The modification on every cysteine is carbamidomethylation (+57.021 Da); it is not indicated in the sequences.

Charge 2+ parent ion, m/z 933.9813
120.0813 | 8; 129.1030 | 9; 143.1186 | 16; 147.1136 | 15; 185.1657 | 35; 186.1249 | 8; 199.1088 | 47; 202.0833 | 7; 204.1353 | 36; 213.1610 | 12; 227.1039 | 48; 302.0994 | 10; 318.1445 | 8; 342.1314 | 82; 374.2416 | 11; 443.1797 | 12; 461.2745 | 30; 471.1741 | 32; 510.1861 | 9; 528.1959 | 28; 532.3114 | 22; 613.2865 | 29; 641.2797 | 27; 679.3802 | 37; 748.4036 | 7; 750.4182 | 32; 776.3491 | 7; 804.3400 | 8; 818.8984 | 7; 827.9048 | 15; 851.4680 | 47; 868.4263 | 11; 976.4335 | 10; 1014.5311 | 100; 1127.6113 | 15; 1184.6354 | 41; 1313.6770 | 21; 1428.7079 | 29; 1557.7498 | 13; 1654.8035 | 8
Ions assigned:
120.0813	imm F
129.1030	y1-H2O
147.1136	y1
185.1657	a2
199.1088	internal PE-CO
202.0833	internal SN
213.1610	b2
227.1039	internal PE
302.0994	internal DEG
342.1314	internal PED
374.2416	y3
461.2745	y4
471.1741	internal PEDE
528.1959	internal PEDEG
532.3114	y5
641.2797	internal PEDEGI
679.3802	y6
750.4182	y7
818.8984	y15-H2O++
827.9048	y15++
851.4680	y8
1014.5311	y9
1127.6113	y10
1184.6354	y11
1313.6770	y12
1428.7079	y13
1557.7498	y14
1654.8035	y15
Call: VLPEDEGIYTAFASNIK
Estimated probability: 99%
Alternatives: nothing close
PTMs: none
Formula: C85H131N19O28
Error: +3.7 ppm
Explained intensity: 83%
Cleavages seen: 14 of 16
Protein match: Titin (TTN, Q8WZ42)
Species: Homo sapiens
Order not fixed by the main ion series: V1-L2, N15-I16

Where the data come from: The biological material was derived from Homo sapiens. Sample conditions: clinical group: histologically normal; time: adult; material: heart; extract: basic reversed-phase peptide fractionation; method: basic reversed-phase fractionation, LTQ Orbitrap Velos; fraction: 22. The technique used to fragment the peptides was HCD.